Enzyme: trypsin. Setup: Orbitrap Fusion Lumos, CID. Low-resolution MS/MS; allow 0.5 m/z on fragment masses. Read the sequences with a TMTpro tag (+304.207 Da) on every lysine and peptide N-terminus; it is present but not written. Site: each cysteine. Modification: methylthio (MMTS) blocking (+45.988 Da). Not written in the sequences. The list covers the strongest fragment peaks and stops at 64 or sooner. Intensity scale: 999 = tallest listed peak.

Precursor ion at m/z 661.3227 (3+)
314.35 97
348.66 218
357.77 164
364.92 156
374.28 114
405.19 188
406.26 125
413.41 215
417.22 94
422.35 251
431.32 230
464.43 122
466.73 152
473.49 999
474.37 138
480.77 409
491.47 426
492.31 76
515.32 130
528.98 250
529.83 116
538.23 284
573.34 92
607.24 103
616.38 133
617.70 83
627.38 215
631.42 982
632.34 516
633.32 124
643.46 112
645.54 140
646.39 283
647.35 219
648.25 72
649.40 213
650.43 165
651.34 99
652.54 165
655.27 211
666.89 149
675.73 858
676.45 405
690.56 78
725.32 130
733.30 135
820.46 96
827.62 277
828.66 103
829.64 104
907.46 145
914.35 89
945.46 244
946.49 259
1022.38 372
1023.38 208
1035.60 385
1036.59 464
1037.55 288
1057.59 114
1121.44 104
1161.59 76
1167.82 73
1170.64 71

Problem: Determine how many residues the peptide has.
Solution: Its length is 15 residues.

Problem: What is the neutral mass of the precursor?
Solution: 1980.946 Da, i.e. (m/z − 1.00728) × 3.

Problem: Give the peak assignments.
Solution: 515.32 y4; 646.39 y5 +M; 733.30 y6 +S; 820.46 y7 +S; 907.46 y8 +S; 1022.38 y9 +D; 1121.44 y10 +V; 627.38 b3 +HGQ; 314.35 b3^2; 357.77 b4^2 +S; 431.32 b5^2 +F; 480.77 b6^2 +V; 538.23 b7^2 +D; 827.62 b12^2; 1057.59 b7-18; 1023.38 y9 iso1

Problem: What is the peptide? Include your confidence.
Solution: HGQSFVDSSSMWGPR [very high]

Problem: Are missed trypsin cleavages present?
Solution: No.

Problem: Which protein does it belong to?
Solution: Chromodomain-helicase-DNA-binding protein 7 (CHD7, Q9P2D1), residues 134 to 148.

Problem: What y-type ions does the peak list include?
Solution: y4, y5, y6, y7, y8, y9 and y10.